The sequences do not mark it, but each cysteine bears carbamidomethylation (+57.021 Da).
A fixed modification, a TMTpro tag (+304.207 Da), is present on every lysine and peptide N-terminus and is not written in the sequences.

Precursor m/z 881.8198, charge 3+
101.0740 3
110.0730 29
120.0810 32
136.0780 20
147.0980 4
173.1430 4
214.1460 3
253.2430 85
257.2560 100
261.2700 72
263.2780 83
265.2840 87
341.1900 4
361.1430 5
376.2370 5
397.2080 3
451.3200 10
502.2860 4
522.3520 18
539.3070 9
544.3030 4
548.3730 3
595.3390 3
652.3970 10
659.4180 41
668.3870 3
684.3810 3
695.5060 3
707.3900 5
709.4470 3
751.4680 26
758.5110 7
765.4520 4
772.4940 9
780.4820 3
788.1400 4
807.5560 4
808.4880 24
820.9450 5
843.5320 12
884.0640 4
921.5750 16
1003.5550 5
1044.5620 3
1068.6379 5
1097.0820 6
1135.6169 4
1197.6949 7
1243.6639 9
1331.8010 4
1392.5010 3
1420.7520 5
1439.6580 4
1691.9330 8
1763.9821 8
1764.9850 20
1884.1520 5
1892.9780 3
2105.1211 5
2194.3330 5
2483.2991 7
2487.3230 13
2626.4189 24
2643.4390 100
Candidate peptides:
1. AYLVGLFEDTNLCAIHAK 0.80
2. AYLVGLFEDTNLCALHAK 0.15
What each peak is (first sequence): 110.0730 immonium H, 120.0810 immonium F, 136.0780 immonium Y, 451.3200 y1, 502.2860 y6^2, 522.3520 y2, 539.3070 b2, 652.3970 b3, 659.4180 y3, 751.4680 b4, 772.4940 y4, 808.4880 b5, 843.5320 y5, 921.5750 b6, 1003.5550 y6, 1044.5620 y16-NH3^2, 1068.6379 b7, 1097.0820 b17^2, 1197.6949 b8, 1892.9780 y14, 2105.1211 y16, 2643.4390 parent

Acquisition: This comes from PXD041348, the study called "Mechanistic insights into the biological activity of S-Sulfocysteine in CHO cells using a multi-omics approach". Sample source (organism): Cricetulus griseus. Digestion of the proteins employed trypsin. The spectra were recorded on timsTOF Pro.